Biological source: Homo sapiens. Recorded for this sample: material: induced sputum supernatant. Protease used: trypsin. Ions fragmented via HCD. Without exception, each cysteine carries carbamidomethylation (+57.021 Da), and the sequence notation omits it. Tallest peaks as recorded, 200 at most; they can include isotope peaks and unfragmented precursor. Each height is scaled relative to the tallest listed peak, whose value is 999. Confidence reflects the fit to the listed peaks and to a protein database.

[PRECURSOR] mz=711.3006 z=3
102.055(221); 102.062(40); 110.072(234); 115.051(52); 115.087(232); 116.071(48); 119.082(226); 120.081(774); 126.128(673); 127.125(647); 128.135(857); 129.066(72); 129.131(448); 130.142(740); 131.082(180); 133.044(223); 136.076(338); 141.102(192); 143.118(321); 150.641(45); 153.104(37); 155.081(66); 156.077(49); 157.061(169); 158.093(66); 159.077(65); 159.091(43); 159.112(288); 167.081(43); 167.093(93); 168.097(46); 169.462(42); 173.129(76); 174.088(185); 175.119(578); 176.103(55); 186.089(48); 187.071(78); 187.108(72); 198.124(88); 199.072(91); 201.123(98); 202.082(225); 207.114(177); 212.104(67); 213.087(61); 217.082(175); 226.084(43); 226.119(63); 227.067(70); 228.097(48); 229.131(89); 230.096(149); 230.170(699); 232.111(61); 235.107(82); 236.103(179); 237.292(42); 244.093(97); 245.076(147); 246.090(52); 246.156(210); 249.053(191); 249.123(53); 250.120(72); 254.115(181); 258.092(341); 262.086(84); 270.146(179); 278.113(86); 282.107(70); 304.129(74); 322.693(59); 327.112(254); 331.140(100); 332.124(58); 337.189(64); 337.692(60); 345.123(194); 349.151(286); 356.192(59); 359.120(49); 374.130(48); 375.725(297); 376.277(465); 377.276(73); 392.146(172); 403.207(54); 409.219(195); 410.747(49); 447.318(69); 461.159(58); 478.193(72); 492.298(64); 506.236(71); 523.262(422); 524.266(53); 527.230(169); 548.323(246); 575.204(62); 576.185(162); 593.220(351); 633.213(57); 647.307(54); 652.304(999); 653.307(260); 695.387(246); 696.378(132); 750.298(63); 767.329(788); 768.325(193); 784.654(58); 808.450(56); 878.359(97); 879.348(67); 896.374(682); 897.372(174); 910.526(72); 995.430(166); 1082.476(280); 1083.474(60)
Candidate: NSFEDPCSLSVEN(deam)ENYAR 0.99
Modifications: deamidation on N13; Intensity explained: 40%; Bond coverage: 12 of 17
Labelled peaks: imm. E 102.055 | imm. F 120.081 | imm. C(cam) 133.044 | imm. Y 136.076 | y1-NH3 158.093 | a2 174.088 | y1 175.119 | b2 202.082 | y2-NH3 229.131 | y2 246.156 | PCS-H2O internal 327.112 | b3-H2O 331.140 | b3-NH3 332.124 | PCS internal 345.123 | b3 349.151 | N(deam)EN internal 359.120 | FED internal 392.146 | y3 409.219 | b4 478.193 | y4-NH3 506.236 | y4 523.262 | y4 iso1 524.266 | b5-H2O 575.204 | b5 593.220 | y5 652.304 | y5 iso1 653.307 | y6-NH3 750.298 | y6 767.329 | y7-H2O 878.359 | y7-NH3 879.348 | y7 896.374 | y7 iso1 897.372 | y9 1082.476 | y9 iso1 1083.474